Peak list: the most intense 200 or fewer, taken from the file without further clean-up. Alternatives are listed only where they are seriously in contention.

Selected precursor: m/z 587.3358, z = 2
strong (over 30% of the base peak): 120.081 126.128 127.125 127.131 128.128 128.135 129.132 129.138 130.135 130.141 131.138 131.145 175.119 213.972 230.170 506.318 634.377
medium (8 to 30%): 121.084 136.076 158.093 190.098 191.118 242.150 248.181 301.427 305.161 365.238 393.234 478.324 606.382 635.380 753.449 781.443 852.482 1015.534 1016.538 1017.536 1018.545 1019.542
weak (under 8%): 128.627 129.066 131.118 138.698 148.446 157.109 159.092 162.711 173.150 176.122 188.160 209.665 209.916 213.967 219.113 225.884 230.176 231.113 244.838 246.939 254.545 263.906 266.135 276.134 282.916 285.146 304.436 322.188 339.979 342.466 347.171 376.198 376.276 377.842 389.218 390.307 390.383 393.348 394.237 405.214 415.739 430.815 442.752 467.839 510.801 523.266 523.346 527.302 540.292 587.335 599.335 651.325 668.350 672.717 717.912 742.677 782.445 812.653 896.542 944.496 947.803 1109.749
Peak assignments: y(1) (175.119), y(2) (322.188), y(4) (540.292), y(5) (668.350), b(1) (393.234), b(2) (506.318), b(3) (634.377), b(4) (781.443), b(5) (852.482), y(1)-H2O (157.109), y(1)-NH3 (158.093), y(2)-NH3 (305.161), y(3)-NH3 (376.198), y(4)-NH3 (523.266), y(5)-NH3 (651.325), a(1) (365.238), a(2) (478.324), a(3) (606.382), a(4) (753.449), parent^2 (587.335), int(FA-CO) (191.118), int(FA) (219.113), int(LQ) (242.150), int(QF) (276.134), int(QFA) (347.171), int(LQF) (389.218), imm F (120.081), imm Y (136.076), tag ion (230.170), tag reporter (126.128), tag reporter (127.125), tag reporter (127.131), tag reporter (128.128), tag reporter (128.135), tag reporter (129.132), tag reporter (129.138), tag reporter (130.135), tag reporter (130.141), tag reporter (131.138), tag reporter (131.145), imm F+i (121.084), y(1)+i (176.122), b(1)+i (394.237), b(3)+i (635.380), b(4)+i (782.445)
Hits: {"(+229.16)-YLQFAFR": "almost certain, 99%"}
Modifications: a TMT 6/10/11-plex tag on the N-terminus
Elemental formula: C55[13C]4H85N12[15N]O12
Mass error: +2.2 ppm
Share of listed intensity explained: 79%
Bonds covered: 6 of 6
Neutral mass: 1172.657 Da
Order not fixed by the main ion series: none

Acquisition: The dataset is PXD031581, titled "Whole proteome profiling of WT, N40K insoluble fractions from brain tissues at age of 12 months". Source organism: Mus musculus. Sample details: run type: fraction series; material: hippocampus; time: 12 months of age; extract: RIPA-insoluble fraction (8 M urea, 2% SDS); tmt mix: wild type and N40K transgenic; fraction: 34. Enzymatic digestion was performed using trypsin. Spectra were acquired by HCD fragmentation; the instrument was Q Exactive HF.